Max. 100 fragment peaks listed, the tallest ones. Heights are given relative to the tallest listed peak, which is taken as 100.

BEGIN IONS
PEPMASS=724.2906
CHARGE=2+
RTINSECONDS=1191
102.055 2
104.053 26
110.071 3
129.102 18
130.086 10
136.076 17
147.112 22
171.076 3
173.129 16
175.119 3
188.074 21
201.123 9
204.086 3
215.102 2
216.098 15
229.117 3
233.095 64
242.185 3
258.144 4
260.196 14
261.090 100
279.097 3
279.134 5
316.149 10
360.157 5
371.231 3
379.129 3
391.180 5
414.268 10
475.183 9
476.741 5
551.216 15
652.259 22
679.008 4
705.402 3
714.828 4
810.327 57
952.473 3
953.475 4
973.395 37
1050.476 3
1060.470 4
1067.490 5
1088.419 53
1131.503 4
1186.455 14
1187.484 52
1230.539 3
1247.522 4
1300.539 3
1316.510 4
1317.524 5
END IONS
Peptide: MEVDYSATC[Carbamidomethyl]DEK
Certainty: secure
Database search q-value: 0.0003
Precursor neutral mass: 1446.567 Da
Fragment ions: E immonium (102.06), M immonium (104.05), y1-H2O (129.10), y1-NH3 (130.09), Y immonium (136.08), y1 (147.11), internal-EV-CO (201.12), internal-VD (215.10), internal-EV (229.12), a2 (233.10), y2-H2O (258.14), b2 (261.09), internal-DY (279.10), b3 (360.16), y3 (391.18), b4 (475.18), y4 (551.22), y5 (652.26), y7 (810.33), y8 (973.40), y9 (1088.42), y10 (1187.48)

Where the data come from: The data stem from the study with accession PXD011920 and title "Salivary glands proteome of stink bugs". The sample: material: salivary glands (mature females); extract: soluble protein, trypsin digest. Proteolytic enzyme: trypsin. The data come from Q Exactive Plus.